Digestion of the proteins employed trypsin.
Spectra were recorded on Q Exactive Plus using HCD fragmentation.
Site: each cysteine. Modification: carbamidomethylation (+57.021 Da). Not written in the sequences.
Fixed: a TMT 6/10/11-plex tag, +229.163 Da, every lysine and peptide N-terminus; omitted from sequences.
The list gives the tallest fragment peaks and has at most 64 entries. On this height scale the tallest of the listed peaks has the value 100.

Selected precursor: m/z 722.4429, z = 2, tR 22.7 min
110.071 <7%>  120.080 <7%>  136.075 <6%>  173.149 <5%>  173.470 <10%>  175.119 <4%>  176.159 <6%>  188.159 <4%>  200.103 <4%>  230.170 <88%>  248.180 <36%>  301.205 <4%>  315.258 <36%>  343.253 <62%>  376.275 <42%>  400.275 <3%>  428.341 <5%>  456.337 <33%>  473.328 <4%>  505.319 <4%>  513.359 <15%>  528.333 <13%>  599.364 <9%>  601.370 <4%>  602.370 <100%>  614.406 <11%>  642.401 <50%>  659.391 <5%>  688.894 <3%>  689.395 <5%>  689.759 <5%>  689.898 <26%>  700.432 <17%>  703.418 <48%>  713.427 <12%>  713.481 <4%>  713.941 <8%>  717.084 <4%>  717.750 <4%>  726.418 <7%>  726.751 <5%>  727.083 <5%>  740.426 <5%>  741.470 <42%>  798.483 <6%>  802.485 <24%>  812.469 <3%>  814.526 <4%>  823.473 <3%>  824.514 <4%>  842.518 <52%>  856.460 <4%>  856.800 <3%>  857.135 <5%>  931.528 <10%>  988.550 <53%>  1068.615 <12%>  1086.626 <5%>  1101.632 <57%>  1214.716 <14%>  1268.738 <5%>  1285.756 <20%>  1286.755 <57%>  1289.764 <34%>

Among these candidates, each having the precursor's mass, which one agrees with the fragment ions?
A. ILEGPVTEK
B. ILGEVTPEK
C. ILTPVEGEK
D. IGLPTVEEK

Chosen: B (ILGEVTPEK).

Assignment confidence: very strong
Peak annotations: 376.275 y1+; 505.319 y2+; 602.370 y3+; 703.418 y4+; 802.485 y5+; 931.528 y6+; 988.550 y7+; 1101.632 y8+; 343.253 b1+; 456.337 b2+; 513.359 b3+; 642.401 b4+; 741.470 b5+; 842.518 b6+; 1068.615 b8+; 824.514 b6-H2O+; 315.258 a1+; 428.341 a2+; 614.406 a4+; 814.526 a6+; 230.170 cleaved tag